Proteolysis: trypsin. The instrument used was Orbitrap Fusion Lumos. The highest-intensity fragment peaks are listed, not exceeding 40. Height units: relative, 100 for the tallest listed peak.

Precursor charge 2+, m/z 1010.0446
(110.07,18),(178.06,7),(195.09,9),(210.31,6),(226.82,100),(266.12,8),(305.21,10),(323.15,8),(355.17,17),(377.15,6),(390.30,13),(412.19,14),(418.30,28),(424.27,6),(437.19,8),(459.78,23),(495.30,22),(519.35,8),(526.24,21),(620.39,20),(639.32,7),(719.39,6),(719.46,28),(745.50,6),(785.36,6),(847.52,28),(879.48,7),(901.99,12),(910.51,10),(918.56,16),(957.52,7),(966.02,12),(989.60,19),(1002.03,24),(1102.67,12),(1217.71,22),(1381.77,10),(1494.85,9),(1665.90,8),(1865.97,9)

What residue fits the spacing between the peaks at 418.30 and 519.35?
Spacing 101.05 -> threonine (T), residue mass 101.05.

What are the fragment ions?
355.17 is y3 +HQA | 412.19 is y4 +G | 526.24 is y5 +N | 639.32 is y6 +I | 418.30 is b1 +[+304.2071]-I | 519.35 is b2 +T | 620.39 is b3 +T | 719.46 is b4 +V | 847.52 is b5 +Q | 918.56 is b6 +A | 989.60 is b7 +A | 1102.67 is b8 +I | 1217.71 is b9 +D | 785.36 is y7-NH3 | 390.30 is a1 | 195.09 is internal GH | 266.12 is internal HQ | 323.15 is internal GHQ | 437.19 is internal NGHQ | 110.07 is immonium H | 305.21 is whole tag

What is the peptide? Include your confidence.
[+304.2071]-ITTVQAAIDYINGHQA (firm, 99%)

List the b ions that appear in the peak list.
b1, b2, b3, b4, b5, b6, b7, b8 and b9.

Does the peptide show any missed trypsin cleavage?
No site was missed.